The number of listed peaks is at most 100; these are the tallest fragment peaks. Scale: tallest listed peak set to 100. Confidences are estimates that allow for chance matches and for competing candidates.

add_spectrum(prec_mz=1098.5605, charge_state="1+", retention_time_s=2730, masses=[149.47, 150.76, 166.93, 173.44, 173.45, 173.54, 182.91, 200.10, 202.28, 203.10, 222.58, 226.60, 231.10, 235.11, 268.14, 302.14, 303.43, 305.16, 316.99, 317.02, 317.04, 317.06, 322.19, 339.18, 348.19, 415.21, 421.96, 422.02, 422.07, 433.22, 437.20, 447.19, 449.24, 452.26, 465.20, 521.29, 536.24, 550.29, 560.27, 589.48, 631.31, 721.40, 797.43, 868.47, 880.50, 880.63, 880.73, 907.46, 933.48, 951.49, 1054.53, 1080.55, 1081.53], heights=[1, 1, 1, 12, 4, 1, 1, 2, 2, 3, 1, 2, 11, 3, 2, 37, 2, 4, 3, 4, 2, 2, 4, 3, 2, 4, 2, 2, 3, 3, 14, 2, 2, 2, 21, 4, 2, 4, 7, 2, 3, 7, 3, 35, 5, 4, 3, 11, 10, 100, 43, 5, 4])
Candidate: TEAYIAQRF
Probability correct: 0.99
Modifications: none
Theoretical neutral mass: 1097.5506 Da
Precursor mass error: +2.4 ppm
Matched intensity: 40%
Cleavages seen: 6 of 8
Organism: Homo sapiens
Measured neutral mass: 1097.553 Da
Order taken from the database: T1-E2, A6-Q7
Annotated peaks: 203.10 a2, 231.10 b2, 302.14 b3, 322.19 y2, 348.19 AYI internal, 437.20 a4, 447.19 b4-H2O, 465.20 b4, 521.29 y4, 560.27 b5-H2O, 631.31 b6-H2O, 797.43 y6, 868.47 y7, 933.48 b8, 1080.55 prec-H2O, 1081.53 prec-NH3

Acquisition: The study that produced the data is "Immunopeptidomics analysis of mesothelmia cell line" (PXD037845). This one is from Homo sapiens. The peptides were analyzed without enzymatic digestion. Instrument: Orbitrap Fusion.